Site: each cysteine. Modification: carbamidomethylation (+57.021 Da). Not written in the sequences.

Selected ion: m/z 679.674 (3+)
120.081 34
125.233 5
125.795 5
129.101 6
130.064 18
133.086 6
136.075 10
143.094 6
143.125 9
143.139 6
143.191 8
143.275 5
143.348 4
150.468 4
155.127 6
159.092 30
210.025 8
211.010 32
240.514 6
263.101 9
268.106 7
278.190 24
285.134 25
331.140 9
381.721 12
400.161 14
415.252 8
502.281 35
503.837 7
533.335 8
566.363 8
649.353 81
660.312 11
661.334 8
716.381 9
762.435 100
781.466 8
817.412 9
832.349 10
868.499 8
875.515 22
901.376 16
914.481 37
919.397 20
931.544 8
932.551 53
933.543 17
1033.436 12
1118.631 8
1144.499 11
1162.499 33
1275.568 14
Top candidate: FHDFLGDSWGILFSHPR(+6.02) (confident)
Explained intensity: 67%
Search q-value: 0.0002
From protein: Peroxiredoxin-6 (PRDX6, P30041)
Species: Homo sapiens
Measured neutral mass: 2036.000 Da
Marked peaks:
mz,ion
120.081,immonium F
159.092,immonium W
263.101,internal DF
278.190,y2
285.134,b2
331.140,internal SWG
381.721,y6^2+
400.161,b3
415.252,y3
502.281,y4
649.353,y5
660.312,b5
762.435,y6
832.349,b7
875.515,y7
901.376,b8-H2O
919.397,b8
932.551,y8
1118.631,y9
1144.499,b10-H2O
1162.499,b10
1275.568,b11

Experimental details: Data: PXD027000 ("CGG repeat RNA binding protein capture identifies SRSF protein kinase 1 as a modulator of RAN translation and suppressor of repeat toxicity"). Source organism: Homo sapiens. Conditions of this sample: strain: HEK293T; material: cells; extract: FLAG pull-down of PP7-tagged RNA. Protein cleavage by trypsin. Mass spectrometer Orbitrap Fusion, fragmentation HCD.